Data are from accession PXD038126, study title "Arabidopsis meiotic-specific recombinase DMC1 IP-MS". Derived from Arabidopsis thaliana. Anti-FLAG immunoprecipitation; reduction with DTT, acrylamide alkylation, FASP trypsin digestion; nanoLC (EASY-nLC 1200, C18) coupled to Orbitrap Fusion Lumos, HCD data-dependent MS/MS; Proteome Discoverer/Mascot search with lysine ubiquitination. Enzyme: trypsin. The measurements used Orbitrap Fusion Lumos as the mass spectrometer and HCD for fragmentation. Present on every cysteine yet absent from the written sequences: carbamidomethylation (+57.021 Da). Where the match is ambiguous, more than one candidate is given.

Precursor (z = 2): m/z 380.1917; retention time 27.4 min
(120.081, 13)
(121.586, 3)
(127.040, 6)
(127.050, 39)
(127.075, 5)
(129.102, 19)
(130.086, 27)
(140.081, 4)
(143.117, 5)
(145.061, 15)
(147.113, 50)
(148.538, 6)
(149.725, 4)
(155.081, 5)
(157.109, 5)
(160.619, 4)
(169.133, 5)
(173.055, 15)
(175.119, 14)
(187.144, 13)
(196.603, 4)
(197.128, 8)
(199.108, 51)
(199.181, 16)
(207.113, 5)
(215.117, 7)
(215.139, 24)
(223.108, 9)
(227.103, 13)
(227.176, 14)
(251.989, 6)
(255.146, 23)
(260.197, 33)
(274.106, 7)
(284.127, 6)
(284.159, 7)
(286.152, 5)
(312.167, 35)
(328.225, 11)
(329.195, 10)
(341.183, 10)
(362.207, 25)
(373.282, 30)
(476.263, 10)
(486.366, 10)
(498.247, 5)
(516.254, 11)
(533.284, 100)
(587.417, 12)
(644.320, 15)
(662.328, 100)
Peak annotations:
- y1, 175.119
- y3, 329.195
- y4, 476.263
- y5, 533.284
- y6, 662.328
- b2, 227.103
- b3, 284.127
- y1-H2O, 157.109
- y2-NH3, 255.146
- y3-NH3, 312.167
- y5-NH3, 516.254
- y6-H2O, 644.320
- a2, 199.108
- internal GP, 155.081
- imm. F, 120.081
Possible sequences:
- PEGFGPR, probability 0.98
Modified residues: none | Molecular formula: C34H50N10O10 | Intensity explained: 47% | Cleavage: one end was not made by the enzyme | Residues the ladder does not order: G5-P6